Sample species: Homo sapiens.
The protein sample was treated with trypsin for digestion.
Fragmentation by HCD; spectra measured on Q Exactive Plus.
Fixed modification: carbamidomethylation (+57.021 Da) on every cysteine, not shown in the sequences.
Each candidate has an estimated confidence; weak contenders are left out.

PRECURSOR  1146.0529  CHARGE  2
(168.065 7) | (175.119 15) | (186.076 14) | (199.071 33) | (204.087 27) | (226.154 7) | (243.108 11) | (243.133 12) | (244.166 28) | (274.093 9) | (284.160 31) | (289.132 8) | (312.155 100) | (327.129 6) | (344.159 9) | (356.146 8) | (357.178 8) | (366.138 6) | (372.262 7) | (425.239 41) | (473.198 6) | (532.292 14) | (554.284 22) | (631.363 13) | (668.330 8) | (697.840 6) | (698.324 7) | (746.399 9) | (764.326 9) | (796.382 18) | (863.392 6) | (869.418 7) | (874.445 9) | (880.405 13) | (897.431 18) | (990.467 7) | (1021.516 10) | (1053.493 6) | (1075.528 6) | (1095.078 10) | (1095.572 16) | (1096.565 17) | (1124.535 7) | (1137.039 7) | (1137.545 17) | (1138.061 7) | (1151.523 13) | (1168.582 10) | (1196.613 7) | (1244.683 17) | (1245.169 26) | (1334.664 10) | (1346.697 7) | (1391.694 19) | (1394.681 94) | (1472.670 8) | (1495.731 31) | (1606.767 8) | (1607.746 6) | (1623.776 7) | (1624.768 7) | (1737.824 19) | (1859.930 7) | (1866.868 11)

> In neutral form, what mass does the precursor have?
Mass (neutral) 2290.091 Da, computed as (m/z − 1.00728) × 2.

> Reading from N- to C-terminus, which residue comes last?
Lysine, symbol K.

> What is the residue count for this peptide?
Its length is 19 residues.

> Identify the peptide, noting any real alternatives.
[Delta:H(2)C(2)]-DGLLENQTPEFFQDVCKPK
Reliability: highly likely

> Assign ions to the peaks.
- b2, 199.071
- y2-18, 226.154
- internal NQ, 243.108
- internal LE, 243.133
- y2, 244.166
- a3, 284.160
- internal CK, 289.132
- b3, 312.155
- internal NQT, 344.159
- internal LEN, 357.178
- y3, 372.262
- b4, 425.239
- internal ENQT, 473.198
- y4, 532.292
- b5, 554.284
- y5, 631.363
- b6, 668.330
- y11(2+), 697.840
- internal PEFFQD, 764.326
- b7, 796.382
- y14(2+), 869.418
- y7, 874.445
- b8-17, 880.405
- b8, 897.431
- y8, 1021.516
- y18(2+), 1075.528
- prec-18(2+), 1137.039
- prec-17(2+), 1137.545
- y9, 1168.582
- y11, 1394.681
- y12, 1495.731
- y13-17, 1606.767
- y13, 1623.776
- y13 isotope, 1624.768
- y14, 1737.824
- y15, 1866.868